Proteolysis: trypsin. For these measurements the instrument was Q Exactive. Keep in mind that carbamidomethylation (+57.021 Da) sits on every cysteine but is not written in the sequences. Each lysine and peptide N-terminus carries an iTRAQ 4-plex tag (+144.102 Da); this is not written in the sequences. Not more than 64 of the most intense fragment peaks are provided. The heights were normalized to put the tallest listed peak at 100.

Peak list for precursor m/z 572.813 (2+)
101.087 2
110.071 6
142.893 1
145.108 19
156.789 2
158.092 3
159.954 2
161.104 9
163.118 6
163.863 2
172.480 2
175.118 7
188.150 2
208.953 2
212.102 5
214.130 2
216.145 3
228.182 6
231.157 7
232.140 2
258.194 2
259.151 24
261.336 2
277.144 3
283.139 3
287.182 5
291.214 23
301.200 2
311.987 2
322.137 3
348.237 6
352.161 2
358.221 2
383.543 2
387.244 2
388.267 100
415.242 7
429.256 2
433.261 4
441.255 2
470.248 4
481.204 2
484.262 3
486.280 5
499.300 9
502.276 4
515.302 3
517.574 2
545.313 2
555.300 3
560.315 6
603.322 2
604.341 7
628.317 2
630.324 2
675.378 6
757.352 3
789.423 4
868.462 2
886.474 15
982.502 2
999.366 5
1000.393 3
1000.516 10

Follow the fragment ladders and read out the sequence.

In neutral form, the 2+ precursor at m/z 572.813 has a mass of 1143.611 Da.

y ladder (C-terminus first), start = water + proton (19.018):
y1 291.214: +272.196 = K(+144.10)
y2 388.267: +97.053 = P
y4 604.341: +216.074 = a gap that may be D + T, or E + S (this step gives no order)
y5 675.378: +71.037 = A
y6 789.423: +114.045 = N
y7 886.474: +97.051 = P
The gap from the last y ion to the whole peptide (MH+) is 258.14, which corresponds to N with the terminal +144.10

Here is the b series, read from the N-terminus and starting from a proton (1.007):
b1 259.151: +258.144 = N with the terminal +144.10
b3 470.248: +211.097 = a gap that may be N + P (this step gives no order)
b5 628.317: +158.069 = a gap that may be A + S, or G + T (this step gives no order)
b6 757.352: +129.035 = E
How far from the last b ion to MH+ minus water? 369.26 = a gap that may be K(+144.10) + P (this step gives no order)

Across the two ladders, b 628.317 to the complement of y 604.341: 87.03 = S

This spectrum was matched to NPNASEPK, which has a computed mass of 1143.613 Da.

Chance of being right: 99%
Fragment matches: 145.108 [tag ion] | 212.102 [int PN] | 231.157 [a1+] | 259.151 [b1+] | 283.139 [int PNA] | 291.214 [y1+] | 388.267 [y2+] | 470.248 [b3+] | 499.300 [y3-H2O+] | 604.341 [y4+] | 628.317 [b5+] | 675.378 [y5+] | 757.352 [b6+] | 789.423 [y6+] | 868.462 [y7-H2O+] | 886.474 [y7+]